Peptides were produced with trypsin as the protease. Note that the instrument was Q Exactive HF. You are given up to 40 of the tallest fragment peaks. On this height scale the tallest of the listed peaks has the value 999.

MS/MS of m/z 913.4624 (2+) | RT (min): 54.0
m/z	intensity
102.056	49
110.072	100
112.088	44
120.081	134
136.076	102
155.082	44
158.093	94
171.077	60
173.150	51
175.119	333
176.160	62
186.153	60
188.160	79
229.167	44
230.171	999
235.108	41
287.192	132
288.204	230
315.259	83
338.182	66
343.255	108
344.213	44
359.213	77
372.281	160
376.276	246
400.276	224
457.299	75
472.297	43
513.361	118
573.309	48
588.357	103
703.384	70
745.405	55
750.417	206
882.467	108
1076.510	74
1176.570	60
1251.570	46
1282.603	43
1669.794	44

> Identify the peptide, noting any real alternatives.
(+229.16)-LNSGGSSEDSFVEIR (confidence 0.99)

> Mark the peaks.
imm. E 102.056, imm. R-NH3 112.088, imm. F 120.081, y1-NH3 158.093, y1 175.119, tag ion 230.171, y2 288.204, a1 315.259, b1 343.255, b2 457.299, b6 745.405, y6 750.417, b9 1076.510, y12 1282.603

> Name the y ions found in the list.
y1, y2, y6 and y12.

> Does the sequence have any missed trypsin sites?
No missed cleavages.